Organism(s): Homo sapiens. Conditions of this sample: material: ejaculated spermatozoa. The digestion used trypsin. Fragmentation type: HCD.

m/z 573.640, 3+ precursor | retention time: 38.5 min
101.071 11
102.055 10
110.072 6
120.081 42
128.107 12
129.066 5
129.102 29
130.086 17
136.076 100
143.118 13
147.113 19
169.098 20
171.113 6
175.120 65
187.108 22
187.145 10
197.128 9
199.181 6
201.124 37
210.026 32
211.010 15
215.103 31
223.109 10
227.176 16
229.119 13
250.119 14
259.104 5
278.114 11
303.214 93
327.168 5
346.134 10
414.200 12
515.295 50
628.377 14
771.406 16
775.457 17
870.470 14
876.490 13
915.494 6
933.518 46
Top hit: VDISSNGLGTFIPDKR (secure, 99%)
Formula: C75H123N21O25
Monoisotopic mass: 1717.8999 Da
Taxon: Homo sapiens
Peak labels:
175.120,y1
303.214,y2
515.295,y4
628.377,y5
876.490,y7
933.518,y8
215.103,b2
915.494,y8-H2O
187.108,a2
143.118,internal-GL-CO
171.113,internal-GL
201.124,internal-IS
229.119,internal-DI
259.104,internal-SNG
346.134,internal-SSNG
120.081,imm. F